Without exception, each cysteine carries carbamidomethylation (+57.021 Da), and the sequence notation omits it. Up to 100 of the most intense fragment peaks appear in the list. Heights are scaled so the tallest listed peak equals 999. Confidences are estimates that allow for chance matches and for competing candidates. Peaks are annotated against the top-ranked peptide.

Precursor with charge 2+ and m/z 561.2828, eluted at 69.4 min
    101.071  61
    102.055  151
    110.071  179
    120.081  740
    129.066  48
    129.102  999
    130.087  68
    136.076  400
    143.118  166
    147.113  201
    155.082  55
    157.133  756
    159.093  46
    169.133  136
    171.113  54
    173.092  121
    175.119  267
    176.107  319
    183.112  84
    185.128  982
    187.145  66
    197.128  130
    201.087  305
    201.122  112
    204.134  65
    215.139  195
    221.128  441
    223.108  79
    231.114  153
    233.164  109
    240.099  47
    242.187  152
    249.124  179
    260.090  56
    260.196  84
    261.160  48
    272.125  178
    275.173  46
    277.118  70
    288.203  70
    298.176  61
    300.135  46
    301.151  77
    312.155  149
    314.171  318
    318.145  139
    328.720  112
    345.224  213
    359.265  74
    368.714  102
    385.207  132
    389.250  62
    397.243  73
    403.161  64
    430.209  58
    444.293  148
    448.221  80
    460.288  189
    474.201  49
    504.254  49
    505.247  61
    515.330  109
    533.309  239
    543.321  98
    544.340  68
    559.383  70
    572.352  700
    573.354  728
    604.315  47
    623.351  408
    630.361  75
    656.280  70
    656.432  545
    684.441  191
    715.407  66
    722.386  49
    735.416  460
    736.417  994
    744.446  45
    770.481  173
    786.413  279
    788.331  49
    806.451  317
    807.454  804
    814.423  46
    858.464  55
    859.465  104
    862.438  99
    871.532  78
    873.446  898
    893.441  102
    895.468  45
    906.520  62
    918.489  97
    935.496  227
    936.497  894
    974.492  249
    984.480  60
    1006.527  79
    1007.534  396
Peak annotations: 873.446 (y7), 120.081 (imm. F), 221.128 (a2), 623.351 (y5), 136.076 (imm. Y), 786.413 (y6), 175.119 (y1), 974.492 (y8), 460.288 (y4), 249.124 (b2), 231.114 (b2-18), 318.145 (b3-18), 288.203 (y2), 389.250 (y3)
Match: FTSYYATLR
Certainty: very high, 99%
Lower-ranked matches: -
Monoisotopic mass: 1120.5553 Da
Precursor mass error: -3.8 ppm
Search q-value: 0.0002
Order not fixed by the main ion series: none
Probably mixed in: LAEAYGAVGLR [z=2] - 185.128 (b2), 314.171 (b3), 345.224 (y3), 385.207 (b4), 444.293 (y4), 515.330 (y5), 572.352 (y6), 735.416 (y7), 806.451 (y8), 935.496 (y9), 1006.527 (y10)

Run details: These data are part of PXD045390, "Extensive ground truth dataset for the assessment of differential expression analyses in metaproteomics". Cleavage enzyme: trypsin. Instrument = Orbitrap Exploris 480; fragmentation = HCD.